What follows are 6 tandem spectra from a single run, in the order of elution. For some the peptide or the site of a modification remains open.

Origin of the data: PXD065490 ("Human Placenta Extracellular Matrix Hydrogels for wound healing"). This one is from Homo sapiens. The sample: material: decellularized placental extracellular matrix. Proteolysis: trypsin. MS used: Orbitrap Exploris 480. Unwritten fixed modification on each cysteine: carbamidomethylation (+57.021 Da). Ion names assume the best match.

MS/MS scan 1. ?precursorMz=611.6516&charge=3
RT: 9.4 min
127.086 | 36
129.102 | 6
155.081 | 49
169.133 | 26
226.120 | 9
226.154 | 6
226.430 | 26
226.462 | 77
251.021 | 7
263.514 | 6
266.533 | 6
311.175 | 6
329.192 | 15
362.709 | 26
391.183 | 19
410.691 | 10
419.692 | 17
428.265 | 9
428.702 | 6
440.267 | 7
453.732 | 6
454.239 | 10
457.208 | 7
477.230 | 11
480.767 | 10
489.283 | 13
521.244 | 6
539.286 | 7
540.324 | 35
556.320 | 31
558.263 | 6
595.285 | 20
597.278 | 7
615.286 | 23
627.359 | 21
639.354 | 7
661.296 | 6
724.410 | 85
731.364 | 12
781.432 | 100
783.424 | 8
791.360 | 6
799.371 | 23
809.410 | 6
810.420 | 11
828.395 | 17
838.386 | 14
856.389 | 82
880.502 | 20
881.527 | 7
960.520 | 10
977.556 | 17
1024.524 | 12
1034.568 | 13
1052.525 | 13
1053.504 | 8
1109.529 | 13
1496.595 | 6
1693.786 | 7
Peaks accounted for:
  977.556 y9
  489.283 y9²⁺
  1034.568 y10
  799.371 b7
  856.389 b8
  960.520 y9-NH3
  480.767 y9-NH3²⁺
  838.386 b8-H2O
Best hit: EQADELLGGVEGAYILR (speculative, 35%)

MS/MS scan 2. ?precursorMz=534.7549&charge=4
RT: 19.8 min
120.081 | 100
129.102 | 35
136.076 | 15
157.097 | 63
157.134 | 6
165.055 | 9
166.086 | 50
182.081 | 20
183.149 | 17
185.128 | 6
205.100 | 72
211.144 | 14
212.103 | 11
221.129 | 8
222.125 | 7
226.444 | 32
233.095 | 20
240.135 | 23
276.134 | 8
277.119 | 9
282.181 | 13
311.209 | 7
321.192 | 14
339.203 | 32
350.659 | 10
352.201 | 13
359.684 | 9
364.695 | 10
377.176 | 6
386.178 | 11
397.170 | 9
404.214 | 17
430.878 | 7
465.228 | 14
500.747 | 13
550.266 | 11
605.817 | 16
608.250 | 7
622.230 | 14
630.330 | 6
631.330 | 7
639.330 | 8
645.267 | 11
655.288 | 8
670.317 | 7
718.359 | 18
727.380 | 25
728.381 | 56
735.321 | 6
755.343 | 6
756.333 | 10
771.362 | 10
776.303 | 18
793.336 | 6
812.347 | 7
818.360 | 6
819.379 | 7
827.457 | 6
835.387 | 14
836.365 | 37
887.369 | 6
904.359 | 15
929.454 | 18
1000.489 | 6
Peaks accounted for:
  550.266 y4
  718.359 y6
  359.684 y6²⁺
  929.454 y8
  465.228 y8²⁺
  1000.489 y9
  500.747 y9²⁺
  605.817 y11²⁺
  404.214 y11³⁺
  608.250 b5
  812.347 b7
  129.102 y1-H2O
  282.181 PLA internal
  120.081 immonium F
Best hit: CKDGFFGNPLAPNPADKCK (good, 90%)
Molecular formula: C93H142N26O28S2; Matched intensity: 26%; Residues whose order the peaks leave open: C1-F5, F6-G7, P9-L10, P12-N13, P14-A15, D16-K19

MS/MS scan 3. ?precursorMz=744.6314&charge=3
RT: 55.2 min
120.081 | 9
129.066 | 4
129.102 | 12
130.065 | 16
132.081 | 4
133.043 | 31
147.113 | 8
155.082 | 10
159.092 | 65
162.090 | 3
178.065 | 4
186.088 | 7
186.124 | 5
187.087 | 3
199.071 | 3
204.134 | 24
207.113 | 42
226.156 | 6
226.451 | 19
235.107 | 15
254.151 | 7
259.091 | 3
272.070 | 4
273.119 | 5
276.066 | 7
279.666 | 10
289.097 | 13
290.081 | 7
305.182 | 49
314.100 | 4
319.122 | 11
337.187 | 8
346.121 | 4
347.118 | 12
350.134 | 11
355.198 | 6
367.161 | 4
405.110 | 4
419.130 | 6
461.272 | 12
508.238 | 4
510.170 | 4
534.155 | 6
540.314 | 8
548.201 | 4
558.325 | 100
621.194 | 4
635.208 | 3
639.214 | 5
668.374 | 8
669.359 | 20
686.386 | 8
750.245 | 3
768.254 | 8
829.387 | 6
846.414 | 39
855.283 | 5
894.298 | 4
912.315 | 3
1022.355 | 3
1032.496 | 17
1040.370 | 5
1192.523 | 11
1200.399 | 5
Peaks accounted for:
  147.113 y1
  204.134 y2
  305.182 y3
  461.272 y5
  558.325 y6
  279.666 y6²⁺
  686.386 y7
  846.414 y8
  1032.496 y9
  1192.523 y10
  235.107 b2
  350.134 b3
  510.170 b4
  639.214 b5
  768.254 b6
  855.283 b7
  912.315 b8
  1040.370 b9
  1200.399 b10
  129.102 y1-H2O
  186.124 y2-H2O
  540.314 y6-H2O
  668.374 y7-H2O
  669.359 y7-NH3
  829.387 y8-NH3
  508.238 y9-NH3²⁺
  621.194 b5-H2O
  750.245 b6-H2O
  894.298 b8-H2O
  1022.355 b9-H2O
  207.113 a2
  155.082 PG internal
  186.088 GQ internal
  254.151 PGV internal
  259.091 EE internal
  272.070 CE-H2O internal
  273.119 SGQ internal
  276.066 DC internal
  289.097 QC internal
  290.081 CE internal
  319.122 CW-CO internal
  347.118 CW internal
  355.198 PGVT internal
  405.110 DCE internal
  635.208 QCWC internal
  120.081 immonium F
  133.043 immonium C(cam)
  159.092 immonium W
Best hit: SFDCEESGQCWCQPGVTGK (firm, 99%)
Molecular formula: C91H134N26O34S3; Matched intensity: 87%; Residues whose order the peaks leave open: S1-F2, G15-V16

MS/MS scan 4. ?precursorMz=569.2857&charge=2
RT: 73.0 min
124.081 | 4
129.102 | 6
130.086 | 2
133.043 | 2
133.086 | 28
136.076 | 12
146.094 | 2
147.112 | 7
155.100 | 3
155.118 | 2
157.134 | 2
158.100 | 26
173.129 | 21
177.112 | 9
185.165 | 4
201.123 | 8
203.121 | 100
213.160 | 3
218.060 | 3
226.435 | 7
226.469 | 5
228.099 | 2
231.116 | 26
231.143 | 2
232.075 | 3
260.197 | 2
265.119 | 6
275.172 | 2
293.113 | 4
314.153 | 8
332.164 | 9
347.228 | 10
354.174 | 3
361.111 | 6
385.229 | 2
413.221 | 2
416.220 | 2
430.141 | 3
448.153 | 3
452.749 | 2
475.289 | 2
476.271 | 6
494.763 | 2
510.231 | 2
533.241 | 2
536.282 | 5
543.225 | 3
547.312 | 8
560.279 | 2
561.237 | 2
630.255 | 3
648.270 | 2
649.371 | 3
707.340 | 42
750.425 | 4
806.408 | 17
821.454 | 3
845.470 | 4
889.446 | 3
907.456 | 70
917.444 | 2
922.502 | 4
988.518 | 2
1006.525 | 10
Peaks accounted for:
  147.112 y1
  260.197 y2
  347.228 y3
  476.271 y4
  547.312 y5
  707.340 y6
  354.174 y6²⁺
  806.408 y7
  907.456 y8
  1006.525 y9
  231.116 b2
  332.164 b3
  129.102 y1-H2O
  130.086 y1-NH3
  889.446 y8-H2O
  988.518 y9-H2O
  494.763 y9-H2O²⁺
  314.153 b3-H2O
  413.221 b4-H2O
  203.121 a2
  560.279 parent-H2O²⁺
  173.129 VT-CO internal
  201.123 VT internal
  232.075 CA internal
  448.153 CAES internal
  133.043 immonium C(cam)
Best hit: MVTVCAESLK (firm, 99%)
Molecular formula: C47H84N12O16S2; Matched intensity: 67%; Residues whose order the peaks leave open: none

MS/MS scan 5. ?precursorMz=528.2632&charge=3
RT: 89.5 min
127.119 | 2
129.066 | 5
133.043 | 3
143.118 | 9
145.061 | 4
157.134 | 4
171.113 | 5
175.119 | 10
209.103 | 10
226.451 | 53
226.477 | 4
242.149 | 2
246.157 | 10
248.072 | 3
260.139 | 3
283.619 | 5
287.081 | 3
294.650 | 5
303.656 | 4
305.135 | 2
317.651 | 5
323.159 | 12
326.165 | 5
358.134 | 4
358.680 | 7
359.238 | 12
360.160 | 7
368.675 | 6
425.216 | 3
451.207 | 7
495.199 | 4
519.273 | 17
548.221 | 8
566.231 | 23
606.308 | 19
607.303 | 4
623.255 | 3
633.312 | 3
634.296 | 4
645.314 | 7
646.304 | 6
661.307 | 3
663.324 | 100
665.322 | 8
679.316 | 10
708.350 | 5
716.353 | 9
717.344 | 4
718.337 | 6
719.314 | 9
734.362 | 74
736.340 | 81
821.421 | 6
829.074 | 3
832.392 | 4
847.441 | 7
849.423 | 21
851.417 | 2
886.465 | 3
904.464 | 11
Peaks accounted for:
  175.119 y1
  246.157 y2
  359.238 y3
  519.273 y4
  260.139 y4²⁺
  606.308 y5
  303.656 y5²⁺
  663.324 y6
  734.362 y7
  847.441 y8
  904.464 y9
  209.103 b2
  451.207 b4
  566.231 b5
  283.619 b5²⁺
  679.316 b6
  736.340 b7
  368.675 b7²⁺
  849.423 b8
  425.216 b8²⁺
  294.650 y5-H2O²⁺
  645.314 y6-H2O
  646.304 y6-NH3
  323.159 y6-H2O²⁺
  716.353 y7-H2O
  717.344 y7-NH3
  358.680 y7-H2O²⁺
  886.465 y9-H2O
  305.135 b3-H2O
  548.221 b5-H2O
  661.307 b6-H2O
  718.337 b7-H2O
  719.314 b7-NH3
  360.160 b7-NH3²⁺
  832.392 b8-NH3
  129.066 AG internal
  143.118 LG-CO internal
  145.061 GS internal
  171.113 LG internal
  242.149 GLA internal
  248.072 SC internal
  358.134 NQD internal
  495.199 HNQD internal
  133.043 immonium C(cam)
Best hit: AHNQDLGLAGSCLAR (firm, 98%)
Molecular formula: C64H107N23O22S; Matched intensity: 83%; Residues whose order the peaks leave open: A1-H2, N3-Q4

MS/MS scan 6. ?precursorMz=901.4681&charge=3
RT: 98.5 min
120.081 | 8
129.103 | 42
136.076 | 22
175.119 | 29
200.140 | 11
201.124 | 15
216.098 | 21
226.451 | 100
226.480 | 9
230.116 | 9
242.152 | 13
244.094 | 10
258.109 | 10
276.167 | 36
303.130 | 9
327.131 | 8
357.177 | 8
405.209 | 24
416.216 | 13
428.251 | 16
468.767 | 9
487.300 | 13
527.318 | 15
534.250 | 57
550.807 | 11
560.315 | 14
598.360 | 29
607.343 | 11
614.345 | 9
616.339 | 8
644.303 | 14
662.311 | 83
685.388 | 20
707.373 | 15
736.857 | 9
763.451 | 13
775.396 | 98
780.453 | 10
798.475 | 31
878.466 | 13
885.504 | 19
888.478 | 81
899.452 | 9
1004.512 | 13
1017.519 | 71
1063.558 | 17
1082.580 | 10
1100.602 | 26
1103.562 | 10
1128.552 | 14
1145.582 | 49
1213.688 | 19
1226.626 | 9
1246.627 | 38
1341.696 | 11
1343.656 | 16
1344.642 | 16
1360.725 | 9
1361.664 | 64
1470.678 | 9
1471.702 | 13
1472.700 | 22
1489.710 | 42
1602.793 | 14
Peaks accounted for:
  175.119 y1
  276.167 y2
  405.209 y3
  534.250 y4
  662.311 y5
  775.396 y6
  888.478 y7
  1017.519 y8
  1145.582 y9
  1246.627 y10
  1361.664 y11
  1489.710 y12
  1602.793 y13
  428.251 b4
  527.318 b5
  598.360 b6
  685.388 b7
  798.475 b8
  885.504 b9
  1100.602 b11
  550.807 b11²⁺
  1213.688 b12
  607.343 b12²⁺
  644.303 y5-H2O
  1128.552 y9-NH3
  1343.656 y11-H2O
  1344.642 y11-NH3
  1471.702 y12-H2O
  1472.700 y12-NH3
  780.453 b8-H2O
  1082.580 b11-H2O
  899.452 b17-NH3²⁺
  200.140 AK internal
  201.124 SL internal
  216.098 SQ internal
  230.116 TQ internal
  242.152 QL internal
  244.094 QD internal
  258.109 QE internal
  303.130 SSQ internal
  357.177 LQD internal
  416.216 LSSQ internal
Best hit: LAKDVASLSSQLQDTQELLQEETR (firm, 99%)
Molecular formula: C113H192N32O44; Matched intensity: 75%; Residues whose order the peaks leave open: L1-D4, S10-Q11
Apparently also in the isolation window: DILDHLPAEVQEDYGQDYILAQR, 3+, precursor 901.11. Ions: y4 487.300, b6 707.373, y6 763.451, y9 1063.558, y12 1470.678